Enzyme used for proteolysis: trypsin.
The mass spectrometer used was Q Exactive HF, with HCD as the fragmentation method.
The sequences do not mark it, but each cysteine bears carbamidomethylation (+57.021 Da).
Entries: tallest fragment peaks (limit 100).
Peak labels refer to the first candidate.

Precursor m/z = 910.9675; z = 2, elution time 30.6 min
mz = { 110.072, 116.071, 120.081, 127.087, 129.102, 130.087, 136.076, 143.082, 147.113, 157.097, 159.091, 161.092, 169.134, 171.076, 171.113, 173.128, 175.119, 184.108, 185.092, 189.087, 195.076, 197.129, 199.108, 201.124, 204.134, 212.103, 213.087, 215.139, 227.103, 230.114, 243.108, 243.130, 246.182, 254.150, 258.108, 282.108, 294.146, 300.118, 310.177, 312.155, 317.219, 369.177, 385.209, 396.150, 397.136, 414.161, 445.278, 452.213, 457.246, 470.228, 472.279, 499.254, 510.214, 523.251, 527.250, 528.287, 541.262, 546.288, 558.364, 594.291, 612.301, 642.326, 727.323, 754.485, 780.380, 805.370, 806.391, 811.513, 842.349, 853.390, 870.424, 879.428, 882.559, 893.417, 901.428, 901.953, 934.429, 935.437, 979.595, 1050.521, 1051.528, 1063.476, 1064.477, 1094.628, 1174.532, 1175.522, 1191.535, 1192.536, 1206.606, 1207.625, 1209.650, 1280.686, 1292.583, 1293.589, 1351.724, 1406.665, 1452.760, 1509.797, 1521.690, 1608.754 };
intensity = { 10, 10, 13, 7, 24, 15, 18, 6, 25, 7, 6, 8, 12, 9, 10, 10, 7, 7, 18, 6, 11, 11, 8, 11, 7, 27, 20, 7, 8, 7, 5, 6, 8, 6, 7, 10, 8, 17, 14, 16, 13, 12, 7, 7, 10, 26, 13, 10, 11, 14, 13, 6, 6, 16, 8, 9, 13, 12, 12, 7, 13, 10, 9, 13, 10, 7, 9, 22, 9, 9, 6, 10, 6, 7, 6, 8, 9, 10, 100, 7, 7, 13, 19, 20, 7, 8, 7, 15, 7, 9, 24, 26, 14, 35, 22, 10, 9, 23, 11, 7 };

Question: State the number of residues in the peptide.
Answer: Length: 19 residues.

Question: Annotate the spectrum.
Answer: 147.11 -> y_1 +K, 317.22 -> y_3 +GI, 445.28 -> y_4 +Q, 558.36 -> y_5 +I, 754.49 -> y_7 +PV, 811.51 -> y_8 +G, 979.60 -> y_10 +PA, 1094.63 -> y_11 +D, 1209.65 -> y_12 +D, 1280.69 -> y_13 +A, 1351.72 -> y_14 +A, 1452.76 -> y_15 +T, 1509.80 -> y_16 +G, 213.09 -> b_2 +DP, 312.16 -> b_3 +V, 369.18 -> b_4 +G, 470.23 -> b_5 +T, 541.26 -> b_6 +A, 612.30 -> b_7 +A, 727.32 -> b_8 +D, 842.35 -> b_9 +D, 129.10 -> y_1-H2O, 130.09 -> y_1-NH3, 195.08 -> b_2-H2O, 294.15 -> b_3-H2O, 452.21 -> b_5-H2O, 523.25 -> b_6-H2O, 594.29 -> b_7-H2O, 185.09 -> a_2, 143.08 -> int AA, 157.10 -> int VG, 169.13 -> int PV-CO, 171.11 -> int GI, 197.13 -> int PV, 212.10 -> int GTA-H2O, 230.11 -> int GTA, 254.15 -> int PVG, 258.11 -> int AAD

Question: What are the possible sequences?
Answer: DPVGTAADDPAGPVIQGIK (probable)